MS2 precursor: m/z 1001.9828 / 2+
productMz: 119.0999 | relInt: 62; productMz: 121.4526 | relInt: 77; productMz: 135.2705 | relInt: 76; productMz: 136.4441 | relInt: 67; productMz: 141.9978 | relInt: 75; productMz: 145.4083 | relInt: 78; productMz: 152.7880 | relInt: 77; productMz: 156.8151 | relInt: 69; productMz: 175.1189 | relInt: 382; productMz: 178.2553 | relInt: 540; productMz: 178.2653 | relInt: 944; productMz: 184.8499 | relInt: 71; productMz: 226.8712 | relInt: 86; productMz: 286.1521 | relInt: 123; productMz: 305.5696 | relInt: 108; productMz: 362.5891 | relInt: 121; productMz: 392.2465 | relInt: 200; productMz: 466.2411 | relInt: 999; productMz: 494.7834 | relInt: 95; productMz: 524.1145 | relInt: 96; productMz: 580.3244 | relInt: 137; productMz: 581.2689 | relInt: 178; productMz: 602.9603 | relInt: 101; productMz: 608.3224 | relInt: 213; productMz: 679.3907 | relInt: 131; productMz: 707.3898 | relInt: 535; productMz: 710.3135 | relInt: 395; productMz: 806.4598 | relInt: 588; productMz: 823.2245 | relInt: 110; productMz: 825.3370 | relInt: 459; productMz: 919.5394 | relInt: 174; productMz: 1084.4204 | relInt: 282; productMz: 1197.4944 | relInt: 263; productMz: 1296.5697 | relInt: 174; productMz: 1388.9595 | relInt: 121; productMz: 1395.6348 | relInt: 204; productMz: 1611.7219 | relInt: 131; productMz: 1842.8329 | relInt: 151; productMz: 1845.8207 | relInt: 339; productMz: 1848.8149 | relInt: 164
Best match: [TMTpro]-SSEVVLSGDDEDYQR
Probability: 99%
Error: +2.9 ppm; Matched intensity: 61%; Bond coverage: 10 of 14; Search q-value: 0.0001; Species: Mus musculus; Observed mass: 2001.951 Da
Ions assigned: 175.1189 (y1), 466.2411 (y3), 581.2689 (y4), 710.3135 (y5), 825.3370 (y6), 1084.4204 (y9), 1197.4944 (y10), 1296.5697 (y11), 1395.6348 (y12), 1611.7219 (y14), 392.2465 (b1), 608.3224 (b3), 707.3898 (b4), 806.4598 (b5), 919.5394 (b6), 286.1521 (y2-NH3), 580.3244 (a3), 679.3907 (a4)

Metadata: The sample material stems from Mus musculus. enzyme=trypsin. Recorded with HCD fragmentation (instrument: Orbitrap Fusion Lumos).